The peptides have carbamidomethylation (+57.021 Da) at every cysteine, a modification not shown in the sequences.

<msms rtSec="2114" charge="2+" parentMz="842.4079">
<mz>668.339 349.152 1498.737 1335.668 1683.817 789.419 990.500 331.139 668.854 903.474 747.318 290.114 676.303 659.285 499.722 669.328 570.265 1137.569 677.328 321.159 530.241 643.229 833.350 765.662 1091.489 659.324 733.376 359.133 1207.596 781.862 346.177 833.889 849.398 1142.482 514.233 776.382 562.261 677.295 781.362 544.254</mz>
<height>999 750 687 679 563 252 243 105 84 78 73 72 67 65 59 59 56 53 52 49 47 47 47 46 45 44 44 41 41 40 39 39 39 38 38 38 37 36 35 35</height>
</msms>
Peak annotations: 321.159 a3, 331.139 b3-H2O, 346.177 internal PTF, 349.152 b3, 544.254 internal PANFN, 659.324 y12-H2O(2+), 668.339 y12(2+), 676.303 b6-H2O, 677.295 b6-NH3, 776.382 y14-H2O(2+), 781.362 b7, 789.419 y7, 833.889 precursor-NH3(2+), 903.474 y8, 990.500 y9, 1137.569 y10, 1335.668 y12, 1498.737 y13, 1683.817 precursor
Putative peptide: NAYPTFSNPANFNVK - 90%
PTMs: none | Chemical formula: C77H110N20O23 | Precursor mass error: -2.4 ppm | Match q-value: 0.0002 | Protein: TonB-dependent receptor (CCNA_03248, A0A0H3CB68) | Protein's organism: Caulobacter vibrioides | Neutral mass: 1682.801 Da

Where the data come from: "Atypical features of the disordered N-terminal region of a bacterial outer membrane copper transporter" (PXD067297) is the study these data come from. Sample species: Caulobacter vibrioides NA1000. Conditions of this sample: strain: NA1000; medium: PYE. Peptides were produced with trypsin as the protease. Mass spectrometer used: timsTOF Pro.